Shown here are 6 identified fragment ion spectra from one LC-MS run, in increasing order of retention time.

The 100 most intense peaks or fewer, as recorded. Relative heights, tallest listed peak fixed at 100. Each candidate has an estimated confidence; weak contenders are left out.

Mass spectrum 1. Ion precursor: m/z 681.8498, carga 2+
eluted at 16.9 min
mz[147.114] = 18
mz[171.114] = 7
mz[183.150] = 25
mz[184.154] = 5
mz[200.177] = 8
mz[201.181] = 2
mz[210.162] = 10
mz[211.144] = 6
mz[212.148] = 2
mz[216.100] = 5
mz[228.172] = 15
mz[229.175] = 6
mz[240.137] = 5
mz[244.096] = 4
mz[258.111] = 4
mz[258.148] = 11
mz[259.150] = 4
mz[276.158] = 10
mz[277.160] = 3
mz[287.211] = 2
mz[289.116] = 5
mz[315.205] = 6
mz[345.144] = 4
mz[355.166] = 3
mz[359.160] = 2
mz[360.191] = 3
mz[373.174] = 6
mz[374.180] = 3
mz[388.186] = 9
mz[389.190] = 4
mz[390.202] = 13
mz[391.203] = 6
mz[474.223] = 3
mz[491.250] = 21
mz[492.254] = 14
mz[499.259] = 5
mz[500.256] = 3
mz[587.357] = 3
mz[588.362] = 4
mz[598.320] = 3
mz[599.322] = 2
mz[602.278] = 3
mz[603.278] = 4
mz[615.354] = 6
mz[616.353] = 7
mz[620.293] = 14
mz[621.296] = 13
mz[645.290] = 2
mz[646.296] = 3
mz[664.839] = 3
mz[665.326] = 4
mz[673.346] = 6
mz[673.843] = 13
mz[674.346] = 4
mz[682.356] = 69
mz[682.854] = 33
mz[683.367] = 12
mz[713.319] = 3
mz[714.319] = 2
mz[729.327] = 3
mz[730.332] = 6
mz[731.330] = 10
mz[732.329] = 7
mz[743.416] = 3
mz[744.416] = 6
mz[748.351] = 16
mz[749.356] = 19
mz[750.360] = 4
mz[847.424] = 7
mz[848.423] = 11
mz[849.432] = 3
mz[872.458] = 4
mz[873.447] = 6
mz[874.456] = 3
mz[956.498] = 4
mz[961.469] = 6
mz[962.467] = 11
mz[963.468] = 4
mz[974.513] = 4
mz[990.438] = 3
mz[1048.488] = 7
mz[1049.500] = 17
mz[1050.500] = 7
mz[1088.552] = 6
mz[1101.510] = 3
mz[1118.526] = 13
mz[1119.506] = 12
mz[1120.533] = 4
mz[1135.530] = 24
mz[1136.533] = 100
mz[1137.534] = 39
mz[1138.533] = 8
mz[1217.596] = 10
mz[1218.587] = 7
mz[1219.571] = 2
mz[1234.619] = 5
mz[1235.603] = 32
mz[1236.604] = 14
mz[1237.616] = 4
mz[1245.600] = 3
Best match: KVSSNVQETNEK (99%)
Stretches of unproven order: none
Fragment annotation: y1 = 147.114, a2 = 200.177, a2 13C = 201.181, b2-H2O = 210.162, b2-NH3 = 211.144, b2-NH3 13C = 212.148, b2 = 228.172, b2 13C = 229.175, y2-H2O = 258.148, y2-H2O 13C = 259.150, y2 = 276.158, y2 13C = 277.160, a3 = 287.211, internal SSN = 289.116, b3 = 315.205, internal ETN = 345.144, internal QET = 359.160, y3-NH3 = 373.174, y3-NH3 13C = 374.180, internal VSSN = 388.186, internal VSSN 13C = 389.190, y3 = 390.202, y3 13C = 391.203, y4-NH3 = 474.223, y4 = 491.250, y4 13C = 492.254, b5-NH3 = 499.259, a6 = 587.357, b6-NH3 = 598.320, b6-NH3 13C = 599.322, y5-H2O = 602.278, b6 = 615.354, y5 = 620.293, p-NH3(2+) = 673.346, y6-H2O = 730.332, y6-NH3 = 731.330, y6-NH3 13C = 732.329, b7 = 743.416, y6 = 748.351, y7 = 847.424, b8 = 872.458, y8 = 961.469, y9 = 1048.488, y10 = 1135.530, y11 = 1234.619

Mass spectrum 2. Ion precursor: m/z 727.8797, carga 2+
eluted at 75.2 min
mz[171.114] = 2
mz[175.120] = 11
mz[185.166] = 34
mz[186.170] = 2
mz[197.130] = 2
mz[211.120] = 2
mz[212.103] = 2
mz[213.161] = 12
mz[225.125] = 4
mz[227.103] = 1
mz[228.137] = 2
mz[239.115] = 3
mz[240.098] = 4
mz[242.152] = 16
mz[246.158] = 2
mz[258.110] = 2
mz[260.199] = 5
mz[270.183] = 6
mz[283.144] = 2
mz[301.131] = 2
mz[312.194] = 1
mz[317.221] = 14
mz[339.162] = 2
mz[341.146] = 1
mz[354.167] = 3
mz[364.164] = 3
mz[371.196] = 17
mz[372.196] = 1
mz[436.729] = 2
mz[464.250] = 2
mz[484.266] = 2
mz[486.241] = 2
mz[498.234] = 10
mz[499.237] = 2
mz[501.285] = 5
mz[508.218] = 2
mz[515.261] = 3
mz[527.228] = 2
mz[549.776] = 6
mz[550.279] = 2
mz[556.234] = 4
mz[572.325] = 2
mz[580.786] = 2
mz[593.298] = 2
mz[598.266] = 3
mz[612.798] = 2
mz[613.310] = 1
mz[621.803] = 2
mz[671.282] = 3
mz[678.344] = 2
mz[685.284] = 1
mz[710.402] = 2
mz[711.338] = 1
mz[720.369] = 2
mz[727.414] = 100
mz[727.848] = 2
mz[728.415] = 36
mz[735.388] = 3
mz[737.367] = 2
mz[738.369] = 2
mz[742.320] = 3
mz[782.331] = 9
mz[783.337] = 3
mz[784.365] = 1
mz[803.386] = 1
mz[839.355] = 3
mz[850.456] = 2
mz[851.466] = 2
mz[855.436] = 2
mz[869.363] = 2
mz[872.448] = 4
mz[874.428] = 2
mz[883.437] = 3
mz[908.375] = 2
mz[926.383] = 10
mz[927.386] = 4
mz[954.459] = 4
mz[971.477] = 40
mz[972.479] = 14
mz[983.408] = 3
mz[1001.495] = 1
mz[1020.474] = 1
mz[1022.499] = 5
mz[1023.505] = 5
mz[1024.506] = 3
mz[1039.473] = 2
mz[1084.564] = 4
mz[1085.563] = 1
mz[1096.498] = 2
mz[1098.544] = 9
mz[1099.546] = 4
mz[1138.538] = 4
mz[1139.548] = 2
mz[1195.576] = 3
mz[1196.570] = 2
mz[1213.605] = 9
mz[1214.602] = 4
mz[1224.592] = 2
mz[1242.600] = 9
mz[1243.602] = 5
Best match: LQEIPANWQEAR (99%)
Stretches of unproven order: L1-Q2, N7-E10
Fragment annotation: y1 = 175.120, b2-NH3 = 225.125, b2 = 242.152, y2 = 246.158, internal PAN = 283.144, b3-NH3 = 354.167, b3 = 371.196, b3 13C = 372.196, y8(2+) = 486.241, y6 = 803.386, y7 = 874.428, y8-NH3 = 954.459, y8 = 971.477, y8 13C = 972.479, y9 = 1084.564, y9 13C = 1085.563, y10 = 1213.605, y10 13C = 1214.602

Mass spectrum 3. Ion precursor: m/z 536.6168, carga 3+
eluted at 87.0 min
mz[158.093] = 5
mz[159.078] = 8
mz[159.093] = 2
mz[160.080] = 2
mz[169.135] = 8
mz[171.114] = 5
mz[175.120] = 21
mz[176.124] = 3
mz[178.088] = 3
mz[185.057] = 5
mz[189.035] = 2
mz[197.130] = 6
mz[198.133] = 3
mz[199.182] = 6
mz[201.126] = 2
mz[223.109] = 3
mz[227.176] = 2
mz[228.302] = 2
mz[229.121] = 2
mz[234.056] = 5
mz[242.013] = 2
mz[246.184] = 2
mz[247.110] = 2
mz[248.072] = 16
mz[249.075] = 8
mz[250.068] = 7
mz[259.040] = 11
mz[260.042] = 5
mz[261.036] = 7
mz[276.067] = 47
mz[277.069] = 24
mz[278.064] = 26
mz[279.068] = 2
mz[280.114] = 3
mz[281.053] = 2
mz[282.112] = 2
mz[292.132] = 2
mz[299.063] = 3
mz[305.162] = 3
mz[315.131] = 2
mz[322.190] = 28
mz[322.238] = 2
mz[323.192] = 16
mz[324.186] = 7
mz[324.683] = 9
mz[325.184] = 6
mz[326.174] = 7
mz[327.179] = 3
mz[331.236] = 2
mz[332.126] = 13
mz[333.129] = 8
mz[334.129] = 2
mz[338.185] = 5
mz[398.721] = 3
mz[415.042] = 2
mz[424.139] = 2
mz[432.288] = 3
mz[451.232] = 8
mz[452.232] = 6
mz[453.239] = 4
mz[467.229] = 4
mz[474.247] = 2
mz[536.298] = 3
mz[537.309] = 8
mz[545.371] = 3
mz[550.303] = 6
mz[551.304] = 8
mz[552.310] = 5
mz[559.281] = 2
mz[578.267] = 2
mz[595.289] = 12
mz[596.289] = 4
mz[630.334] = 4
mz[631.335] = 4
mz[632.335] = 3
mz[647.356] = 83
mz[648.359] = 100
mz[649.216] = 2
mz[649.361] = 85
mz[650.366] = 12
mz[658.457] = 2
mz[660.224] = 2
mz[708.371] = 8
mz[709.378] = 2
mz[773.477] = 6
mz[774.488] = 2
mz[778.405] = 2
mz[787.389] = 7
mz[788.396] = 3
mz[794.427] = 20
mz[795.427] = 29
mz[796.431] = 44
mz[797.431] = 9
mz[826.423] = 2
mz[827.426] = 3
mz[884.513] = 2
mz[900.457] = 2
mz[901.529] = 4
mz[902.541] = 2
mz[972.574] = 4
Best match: TKEEALDILQEYR (90%)
Stretches of unproven order: T1-A5, L6-D7
Fragment annotation: y1-NH3 = 158.093, y1 = 175.120, y1 13C = 176.124, y2 = 338.185, y3 = 467.229, b5 = 559.281, y4-NH3 = 578.267, y4 = 595.289, y4 13C = 596.289, y5 = 708.371, y5 13C = 709.378, b7 = 787.389, b7 13C = 788.396
Apparently also in the isolation window: DC[Carbamidomethyl]FPVEFR [z=2] - b2 = 276.067, y2 = 322.190, y3 = 451.232, y4 = 550.303, y5 = 647.356, y6 = 794.427

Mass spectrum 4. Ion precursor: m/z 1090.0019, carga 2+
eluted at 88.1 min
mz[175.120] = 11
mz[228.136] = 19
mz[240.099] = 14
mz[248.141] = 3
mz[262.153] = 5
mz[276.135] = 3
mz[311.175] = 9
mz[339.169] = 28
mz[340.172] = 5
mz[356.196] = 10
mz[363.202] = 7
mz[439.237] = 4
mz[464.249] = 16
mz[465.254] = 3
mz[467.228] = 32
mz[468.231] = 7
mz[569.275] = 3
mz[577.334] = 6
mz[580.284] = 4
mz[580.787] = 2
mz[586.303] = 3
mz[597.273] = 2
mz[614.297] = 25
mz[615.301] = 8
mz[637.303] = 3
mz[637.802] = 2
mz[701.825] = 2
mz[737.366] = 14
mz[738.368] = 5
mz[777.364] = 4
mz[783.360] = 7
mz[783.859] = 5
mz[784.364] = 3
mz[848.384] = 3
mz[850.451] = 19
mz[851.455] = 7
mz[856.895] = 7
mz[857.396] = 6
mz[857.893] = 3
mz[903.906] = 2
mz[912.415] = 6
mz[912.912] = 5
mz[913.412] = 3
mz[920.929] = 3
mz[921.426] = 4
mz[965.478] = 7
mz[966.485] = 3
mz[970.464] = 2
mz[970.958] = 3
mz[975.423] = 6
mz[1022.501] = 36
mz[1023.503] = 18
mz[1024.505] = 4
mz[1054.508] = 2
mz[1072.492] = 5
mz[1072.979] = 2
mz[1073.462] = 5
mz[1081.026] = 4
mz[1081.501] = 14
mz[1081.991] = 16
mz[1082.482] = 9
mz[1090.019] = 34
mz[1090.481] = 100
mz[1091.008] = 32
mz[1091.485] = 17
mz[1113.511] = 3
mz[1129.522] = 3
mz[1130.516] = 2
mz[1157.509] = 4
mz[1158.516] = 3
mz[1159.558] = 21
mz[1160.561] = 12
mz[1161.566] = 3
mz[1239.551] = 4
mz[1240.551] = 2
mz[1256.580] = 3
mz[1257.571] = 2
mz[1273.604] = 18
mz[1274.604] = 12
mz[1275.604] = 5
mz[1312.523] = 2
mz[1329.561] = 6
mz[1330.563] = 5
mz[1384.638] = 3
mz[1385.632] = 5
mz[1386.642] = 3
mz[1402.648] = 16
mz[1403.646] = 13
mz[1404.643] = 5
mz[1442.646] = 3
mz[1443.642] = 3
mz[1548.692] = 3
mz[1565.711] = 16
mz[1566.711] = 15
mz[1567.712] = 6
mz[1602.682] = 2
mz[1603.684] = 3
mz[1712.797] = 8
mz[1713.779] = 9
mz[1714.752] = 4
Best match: [Gln->pyro-Glu]-QQVQFYENHGDIC[Carbamidomethyl]ITTSR (99%)
Stretches of unproven order: Q1-Q2
Fragment annotation: y1 = 175.120, internal QV = 228.136, b2 = 240.099, internal QF-CO = 248.141, y2 = 262.153, internal QF = 276.135, a3 = 311.175, b3 = 339.169, b3 13C = 340.172, internal QVQ = 356.196, y3 = 363.202, y4 = 464.249, y4 13C = 465.254, b4 = 467.228, b4 13C = 468.231, y5 = 577.334, y10(2+) = 580.284, y10(2+) 13C = 580.787, a5 = 586.303, b5-NH3 = 597.273, b5 = 614.297, b5 13C = 615.301, y11(2+) = 637.303, y11(2+) 13C = 637.802, y12(2+) = 701.825, y6 = 737.366, y6 13C = 738.368, b6 = 777.364, y13(2+) = 783.360, y13(2+) 13C = 783.859, y13(2+) 13C2 = 784.364, y14-NH3(2+) = 848.384, y7 = 850.451, y7 13C = 851.455, y14(2+) = 856.895, y14(2+) 13C = 857.396, y14(2+) 13C2 = 857.893, y15-NH3(2+) = 912.415, y15-NH3(2+) 13C = 912.912, y15-NH3(2+) 13C2 = 913.412, y15(2+) = 920.929, y15(2+) 13C = 921.426, y8 = 965.478, y8 13C = 966.485, y16(2+) = 970.464, y16(2+) 13C = 970.958, y9 = 1022.501, y9 13C = 1023.503, y9 13C2 = 1024.505, p-NH3(2+) = 1081.501, b9 = 1157.509, b9 13C = 1158.516, y10 = 1159.558, y10 13C = 1160.561, y10 13C2 = 1161.566, y11-NH3 = 1256.580, y11 = 1273.604, y11 13C = 1274.604, y11 13C2 = 1275.604, b11-NH3 = 1312.523, b11 = 1329.561, b11 13C = 1330.563, y12-H2O = 1384.638, y12-NH3 = 1385.632, y12-NH3 13C = 1386.642, y12 = 1402.648, y12 13C = 1403.646, y12 13C2 = 1404.643, b12 = 1442.646, b12 13C = 1443.642, y13-NH3 = 1548.692, y13 = 1565.711, y13 13C = 1566.711, y13 13C2 = 1567.712, b13 = 1602.682, b13 13C = 1603.684, y14 = 1712.797

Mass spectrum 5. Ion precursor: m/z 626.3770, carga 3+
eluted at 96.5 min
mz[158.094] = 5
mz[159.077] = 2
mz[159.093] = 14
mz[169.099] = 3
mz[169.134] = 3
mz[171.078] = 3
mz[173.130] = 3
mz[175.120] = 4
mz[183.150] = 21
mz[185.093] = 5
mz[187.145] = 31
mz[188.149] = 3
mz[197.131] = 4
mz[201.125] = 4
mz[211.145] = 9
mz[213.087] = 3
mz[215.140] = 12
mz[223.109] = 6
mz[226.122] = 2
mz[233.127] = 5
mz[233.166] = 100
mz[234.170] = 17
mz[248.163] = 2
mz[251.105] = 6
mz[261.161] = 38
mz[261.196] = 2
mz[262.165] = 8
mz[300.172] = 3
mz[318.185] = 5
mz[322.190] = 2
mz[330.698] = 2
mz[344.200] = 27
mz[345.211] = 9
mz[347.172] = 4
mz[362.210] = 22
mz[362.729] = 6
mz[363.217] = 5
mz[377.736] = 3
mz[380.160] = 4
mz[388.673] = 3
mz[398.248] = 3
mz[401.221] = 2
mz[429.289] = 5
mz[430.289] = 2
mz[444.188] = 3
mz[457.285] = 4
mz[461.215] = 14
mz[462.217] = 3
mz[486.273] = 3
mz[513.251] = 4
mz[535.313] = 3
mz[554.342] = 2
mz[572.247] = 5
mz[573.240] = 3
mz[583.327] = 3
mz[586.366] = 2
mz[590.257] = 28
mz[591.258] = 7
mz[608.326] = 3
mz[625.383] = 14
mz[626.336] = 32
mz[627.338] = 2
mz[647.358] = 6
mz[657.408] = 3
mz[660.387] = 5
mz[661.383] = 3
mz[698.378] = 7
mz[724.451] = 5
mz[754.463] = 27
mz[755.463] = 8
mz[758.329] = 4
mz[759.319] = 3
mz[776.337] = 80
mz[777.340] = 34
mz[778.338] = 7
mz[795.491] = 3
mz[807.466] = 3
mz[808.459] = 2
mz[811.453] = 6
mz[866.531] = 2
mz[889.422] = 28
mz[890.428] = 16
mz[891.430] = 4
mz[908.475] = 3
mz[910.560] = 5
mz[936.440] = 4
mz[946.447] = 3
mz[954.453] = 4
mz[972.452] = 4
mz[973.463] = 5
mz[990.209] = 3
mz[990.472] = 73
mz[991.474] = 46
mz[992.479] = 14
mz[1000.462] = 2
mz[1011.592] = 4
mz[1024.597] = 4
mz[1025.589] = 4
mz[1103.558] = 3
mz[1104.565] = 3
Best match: RAALAAAVAATGVPALVQAR (90%)
Stretches of unproven order: R1-A6, A7-V8, L16-A19
Fragment annotation: y1-NH3 = 158.094, y1 = 175.120, b8(2+) = 362.729, y7(2+) = 377.736, b9(2+) = 398.248, b6 = 554.342, y5 = 586.366, y6 = 657.408, b8 = 724.451, y7 = 754.463, y7 13C = 755.463, b9 = 795.491, b10 = 866.531, y9 = 910.560, y10 = 1011.592, b12 = 1024.597

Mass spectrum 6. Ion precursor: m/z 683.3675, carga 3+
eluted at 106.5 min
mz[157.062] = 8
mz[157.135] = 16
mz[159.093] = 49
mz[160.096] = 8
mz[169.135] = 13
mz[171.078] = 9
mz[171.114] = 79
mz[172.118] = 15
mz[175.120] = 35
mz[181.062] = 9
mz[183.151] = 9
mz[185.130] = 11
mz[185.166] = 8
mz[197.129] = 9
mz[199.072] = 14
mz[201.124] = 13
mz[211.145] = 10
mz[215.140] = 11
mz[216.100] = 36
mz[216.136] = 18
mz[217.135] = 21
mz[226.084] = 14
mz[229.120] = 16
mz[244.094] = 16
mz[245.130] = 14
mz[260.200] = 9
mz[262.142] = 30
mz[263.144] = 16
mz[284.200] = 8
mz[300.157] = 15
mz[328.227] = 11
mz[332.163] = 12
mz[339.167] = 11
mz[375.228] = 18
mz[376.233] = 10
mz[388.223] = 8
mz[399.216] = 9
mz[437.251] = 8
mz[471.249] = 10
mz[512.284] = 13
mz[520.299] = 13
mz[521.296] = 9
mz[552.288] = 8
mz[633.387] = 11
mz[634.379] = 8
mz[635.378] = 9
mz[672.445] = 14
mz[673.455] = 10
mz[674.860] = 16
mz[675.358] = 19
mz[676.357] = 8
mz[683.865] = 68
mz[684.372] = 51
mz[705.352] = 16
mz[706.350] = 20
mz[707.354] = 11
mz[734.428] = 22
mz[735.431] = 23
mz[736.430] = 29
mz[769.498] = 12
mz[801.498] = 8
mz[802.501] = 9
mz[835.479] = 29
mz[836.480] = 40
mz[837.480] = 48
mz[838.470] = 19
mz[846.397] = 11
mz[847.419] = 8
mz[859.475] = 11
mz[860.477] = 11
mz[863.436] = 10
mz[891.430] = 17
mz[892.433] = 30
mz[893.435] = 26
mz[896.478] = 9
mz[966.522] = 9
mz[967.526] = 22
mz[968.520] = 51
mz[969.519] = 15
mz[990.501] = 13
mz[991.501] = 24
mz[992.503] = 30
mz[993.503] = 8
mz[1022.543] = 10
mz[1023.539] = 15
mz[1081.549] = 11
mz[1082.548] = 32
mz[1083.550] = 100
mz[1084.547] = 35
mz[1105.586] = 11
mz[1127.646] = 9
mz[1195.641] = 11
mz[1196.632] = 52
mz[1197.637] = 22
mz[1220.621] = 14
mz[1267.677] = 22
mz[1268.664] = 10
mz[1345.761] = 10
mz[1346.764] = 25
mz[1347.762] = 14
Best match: NEPFSKPLIYALYHDLK (90%)
Stretches of unproven order: P3-K6, P7-I9, A11-L12, L16-K17
Fragment annotation: a2 = 216.100, b2-H2O = 226.084, b2 = 244.094, y2 = 260.200, y3 = 375.228, y4 = 512.284, y5 = 675.358, y5 13C = 676.357, y7 = 859.475, y7 13C = 860.477, y16(2+) = 967.526, y8 = 1022.543, y11 = 1345.761

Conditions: This one is from Bombyx mori. Conditions of this sample: material: whole animal; time: egg, freshly laid (white); stage: egg. Proteins were subjected to digestion with trypsin. The fragmentation method was HCD, and the measurements were made on Orbitrap Exploris 480.